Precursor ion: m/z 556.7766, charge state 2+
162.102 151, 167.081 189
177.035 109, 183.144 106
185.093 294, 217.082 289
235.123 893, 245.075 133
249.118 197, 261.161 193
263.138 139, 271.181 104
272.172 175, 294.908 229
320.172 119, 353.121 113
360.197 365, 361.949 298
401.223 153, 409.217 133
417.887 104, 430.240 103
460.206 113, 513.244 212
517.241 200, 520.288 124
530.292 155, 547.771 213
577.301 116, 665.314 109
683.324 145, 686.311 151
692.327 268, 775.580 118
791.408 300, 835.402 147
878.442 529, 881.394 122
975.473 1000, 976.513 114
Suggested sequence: HPSVDGFTPR (99%)
Theoretical neutral mass: 1111.5411 Da | Mass error: -2.2 ppm | Intensity explained: 47% | Cleavages seen: 7 of 9 | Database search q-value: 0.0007 | Species: Rattus norvegicus | Order not fixed by the main ion series: F7-T8, P9-R10
Peaks accounted for:
162.102 151 = ?, 167.081 189 = int(PS-H2O)
177.035 109 = ?, 183.144 106 = ?
185.093 294 = int(PS), 217.082 289 = ?
235.123 893 = b(2), 245.075 133 = ?
249.118 197 = ?, 261.161 193 = ?
263.138 139 = ?, 271.181 104 = ?
272.172 175 = y(2), 294.908 229 = ?
320.172 119 = ?, 353.121 113 = ?
360.197 365 = ?, 361.949 298 = ?
401.223 153 = ?, 409.217 133 = ?
417.887 104 = ?, 430.240 103 = ?
460.206 113 = ?, 513.244 212 = ?
517.241 200 = ?, 520.288 124 = y(4)
530.292 155 = ?, 547.771 213 = prec-H2O^2+
577.301 116 = y(5), 665.314 109 = ?
683.324 145 = ?, 686.311 151 = ?
692.327 268 = y(6), 775.580 118 = ?
791.408 300 = y(7), 835.402 147 = ?
878.442 529 = y(8), 881.394 122 = ?
975.473 1000 = y(9), 976.513 114 = ?

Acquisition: The sample originates from Rattus norvegicus. The sample: strain: Sprague-Dawley; material: liver tissue. The peptides come from proteins digested with trypsin. Instrument | impact II.